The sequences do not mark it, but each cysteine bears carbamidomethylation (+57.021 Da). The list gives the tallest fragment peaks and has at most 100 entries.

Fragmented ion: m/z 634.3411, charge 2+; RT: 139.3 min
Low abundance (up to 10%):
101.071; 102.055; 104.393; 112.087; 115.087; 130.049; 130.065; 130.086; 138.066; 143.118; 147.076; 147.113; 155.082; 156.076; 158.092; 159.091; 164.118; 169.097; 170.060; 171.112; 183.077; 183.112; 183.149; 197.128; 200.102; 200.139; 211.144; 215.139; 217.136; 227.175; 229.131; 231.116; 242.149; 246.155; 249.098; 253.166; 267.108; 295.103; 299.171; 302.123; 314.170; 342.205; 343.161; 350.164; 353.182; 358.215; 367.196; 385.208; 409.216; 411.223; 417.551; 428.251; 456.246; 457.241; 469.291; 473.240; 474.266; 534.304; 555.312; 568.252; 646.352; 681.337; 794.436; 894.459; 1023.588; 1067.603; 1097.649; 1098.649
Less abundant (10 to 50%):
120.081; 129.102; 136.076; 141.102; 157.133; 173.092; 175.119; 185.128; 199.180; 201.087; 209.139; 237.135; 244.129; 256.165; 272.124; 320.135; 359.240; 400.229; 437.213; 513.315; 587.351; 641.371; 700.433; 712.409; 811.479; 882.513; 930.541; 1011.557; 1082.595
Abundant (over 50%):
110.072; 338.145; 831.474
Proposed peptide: AEHVMLIDLAR (high, 90%)
PTMs: none
Chemical formula: C55H94N16O16S
Monoisotopic mass: 1266.6754 Da
Precursor error: -6.1 ppm
Matched intensity: 57%
Bonds covered: 9 of 10
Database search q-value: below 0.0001
Protein: Anthranilate synthase component 1 (trpE, A0ABR4RLE2)
Neutral mass: 1266.668 Da
Peak labels: 175.119 is y1; 246.155 is y2; 359.240 is y3; 474.266 is y4; 587.351 is y5; 700.433 is y6; 831.474 is y7; 930.541 is y8; 1067.603 is y9; 534.304 is y9^2; 201.087 is b2; 338.145 is b3; 437.213 is b4; 568.252 is b5; 681.337 is b6; 158.092 is y1-NH3; 229.131 is y2-NH3; 457.241 is y4-NH3; 342.205 is y6-NH3^2; 183.077 is b2-H2O; 320.135 is b3-H2O; 173.092 is a2; 409.216 is a4; 157.133 is int LA-CO; 185.128 is int LA; 199.180 is int LI-CO; 209.139 is int HV-CO; 227.175 is int LI; 231.116 is int VM; 237.135 is int HV; 249.098 is int EH-H2O; 267.108 is int EH; 358.215 is int MLI; 473.240 is int MLID; 102.055 is imm E; 110.072 is imm H; 112.087 is imm R-NH3

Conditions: Taxon: Bordetella bronchiseptica. Experimental condition: material: cells; medium: Stainer-Scholte medium. Proteolysis was carried out with trypsin. Mass spectrometer: Q Exactive.